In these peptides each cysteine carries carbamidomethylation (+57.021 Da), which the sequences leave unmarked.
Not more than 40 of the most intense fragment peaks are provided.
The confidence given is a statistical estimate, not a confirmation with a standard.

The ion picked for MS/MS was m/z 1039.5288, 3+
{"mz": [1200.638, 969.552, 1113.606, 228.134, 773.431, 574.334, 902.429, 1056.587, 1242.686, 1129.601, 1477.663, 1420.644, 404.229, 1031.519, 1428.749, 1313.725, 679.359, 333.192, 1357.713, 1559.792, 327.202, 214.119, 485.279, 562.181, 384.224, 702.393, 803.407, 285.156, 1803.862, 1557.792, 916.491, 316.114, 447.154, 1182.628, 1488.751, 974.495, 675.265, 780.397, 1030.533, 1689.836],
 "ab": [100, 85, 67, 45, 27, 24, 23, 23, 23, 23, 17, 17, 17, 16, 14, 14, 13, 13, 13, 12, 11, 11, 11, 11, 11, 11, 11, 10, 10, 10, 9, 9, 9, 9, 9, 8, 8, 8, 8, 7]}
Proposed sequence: LNVGPPDSHLVIDMAEDISGSPVAQGLAWK
Est. probability: 99%
PTMs: none
Calculated monoisotopic mass: 3115.5648 Da
Explained intensity: 85%
Cleavages seen: 21 of 29
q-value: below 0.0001
Protein: Beta protein (H16_A0011, Q0KFQ8)
Protein positions: 205-234
Observed mass: 3115.565 Da
Fragment annotation:
  214.119 internal NV
  228.134 b2
  316.114 internal AED
  327.202 b3
  333.192 y2
  384.224 b4
  404.229 y3
  447.154 internal DMAE
  485.279 y9++
  574.334 y5
  679.359 b13++
  702.393 y6
  773.431 y7
  780.397 b8
  902.429 b17++
  969.552 y9
  1030.533 b10
  1056.587 y10
  1113.606 y11
  1129.601 b11
  1182.628 y12-H2O
  1200.638 y12
  1242.686 b12
  1313.725 y13
  1357.713 b13
  1428.749 y14
  1488.751 b14
  1557.792 y15
  1559.792 b15
  1803.862 b17

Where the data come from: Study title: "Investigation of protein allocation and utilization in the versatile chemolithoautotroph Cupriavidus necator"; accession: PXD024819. Species of origin: Cupriavidus necator H16. Conditions of this sample: strain: H16 (DSM 428); genome: GCA_000009285.2; material: whole cells; setting: chemostat steady state; medium: minimal medium, ammonium limitation (fructose carbon source); dilution rate: 0.25 per hour. Digestion: trypsin. MS/MS on Q Exactive HF, fragmentation by HCD.